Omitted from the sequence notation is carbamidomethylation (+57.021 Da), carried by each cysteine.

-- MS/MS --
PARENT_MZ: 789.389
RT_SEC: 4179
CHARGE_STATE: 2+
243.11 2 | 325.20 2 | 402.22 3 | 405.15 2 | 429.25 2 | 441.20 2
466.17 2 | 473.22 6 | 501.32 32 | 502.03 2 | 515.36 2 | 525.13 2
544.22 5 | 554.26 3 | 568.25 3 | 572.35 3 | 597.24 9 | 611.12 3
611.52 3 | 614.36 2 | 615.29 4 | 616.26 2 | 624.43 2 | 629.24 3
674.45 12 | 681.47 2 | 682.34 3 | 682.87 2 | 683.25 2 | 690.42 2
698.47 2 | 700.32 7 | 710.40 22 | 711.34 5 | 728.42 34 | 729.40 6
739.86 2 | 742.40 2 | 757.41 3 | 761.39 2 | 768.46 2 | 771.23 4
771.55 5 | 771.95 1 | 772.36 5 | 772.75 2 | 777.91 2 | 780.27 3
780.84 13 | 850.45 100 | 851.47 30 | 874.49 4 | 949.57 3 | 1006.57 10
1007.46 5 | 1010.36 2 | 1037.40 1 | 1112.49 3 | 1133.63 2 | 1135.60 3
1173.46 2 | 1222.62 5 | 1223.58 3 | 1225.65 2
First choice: ELISEGVPGQYTER [0.99]
Share of listed intensity explained: 57% | Cleavages seen: 5 of 13 | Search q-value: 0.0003 | Protein match: EF-hand domain-containing protein (AB1Y20_021297, A0AB34JHW1) | Taxon: Prymnesium parvum | Stretches of unproven order: E1-I3, P8-R14
Peaks accounted for:
554.26: b5-H2O
572.35: b5
629.24: b6
710.40: b7-H2O
711.34: b7-H2O isotope
728.42: b7
729.40: b7 isotope
850.45: y7
851.47: y7 isotope
949.57: y8
1006.57: y9
1007.46: y9 isotope
1135.60: y10
1222.62: y11
1223.58: y11 isotope

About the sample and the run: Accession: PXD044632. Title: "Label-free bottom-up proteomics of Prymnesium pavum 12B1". The biological source of the sample is Prymnesium parvum. Sample conditions: strain: 12B1; material: lyophilized cell pellet; extract: tryptic peptides (urea/SDS lysate). The digestion used trypsin. Instrument: Orbitrap Fusion; fragmentation: CID. Fragments were measured at unit resolution, so match them within 0.5 m/z.